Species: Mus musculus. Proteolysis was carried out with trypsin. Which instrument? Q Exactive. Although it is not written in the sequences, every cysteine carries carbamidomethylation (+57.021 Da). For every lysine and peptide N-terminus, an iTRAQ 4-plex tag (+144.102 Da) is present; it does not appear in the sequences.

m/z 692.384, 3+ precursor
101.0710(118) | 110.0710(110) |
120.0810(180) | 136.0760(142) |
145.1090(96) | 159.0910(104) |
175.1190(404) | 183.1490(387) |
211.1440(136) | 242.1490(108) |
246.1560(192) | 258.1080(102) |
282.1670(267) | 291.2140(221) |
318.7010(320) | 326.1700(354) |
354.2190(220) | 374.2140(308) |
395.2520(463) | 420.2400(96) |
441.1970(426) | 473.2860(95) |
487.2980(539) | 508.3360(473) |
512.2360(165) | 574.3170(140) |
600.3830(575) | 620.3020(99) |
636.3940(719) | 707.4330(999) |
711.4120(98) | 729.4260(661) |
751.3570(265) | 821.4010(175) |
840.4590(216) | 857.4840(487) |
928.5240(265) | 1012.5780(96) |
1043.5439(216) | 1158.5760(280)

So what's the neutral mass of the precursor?
2074.130 Da = 3 × (m/z − 1.00728).

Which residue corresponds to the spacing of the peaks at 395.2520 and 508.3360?
For a gap of 113.0840, the match is leucine or isoleucine (L/I), with residue mass 113.0841.

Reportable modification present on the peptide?
Modifications to report: none.

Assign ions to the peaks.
[(101.0710, "Q immonium"), (110.0710, "H immonium"), (145.1090, "cleaved tag"), (175.1190, "y1"), (183.1490, "PL-CO internal"), (211.1440, "PL internal"), (242.1490, "LQ internal"), (246.1560, "y2"), (258.1080, "QE internal"), (282.1670, "b1"), (318.7010, "b4 2+"), (326.1700, "PLD internal"), (354.2190, "b5 2+"), (374.2140, "y3"), (395.2520, "b2"), (420.2400, "y7-H2O 2+"), (441.1970, "PLDD internal"), (487.2980, "y4"), (508.3360, "b3"), (512.2360, "PLDDA internal"), (574.3170, "b9 2+"), (600.3830, "y5"), (636.3940, "b4"), (707.4330, "b5"), (711.4120, "y6-H2O"), (729.4260, "y6"), (840.4590, "y7-NH3"), (857.4840, "y7"), (928.5240, "y8"), (1043.5439, "y9"), (1158.5760, "y10")]

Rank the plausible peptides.
HLLQAPLDDAQEILQAR
Certainty: very high
Other possibilities: none close

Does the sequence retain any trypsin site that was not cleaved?
None present.

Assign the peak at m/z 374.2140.
m/z 374.2140 is y3: the last 3 residues (QAR), charge 1+.

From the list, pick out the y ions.
y1, y2, y3, y4, y5, y6, y7, y8, y9 and y10.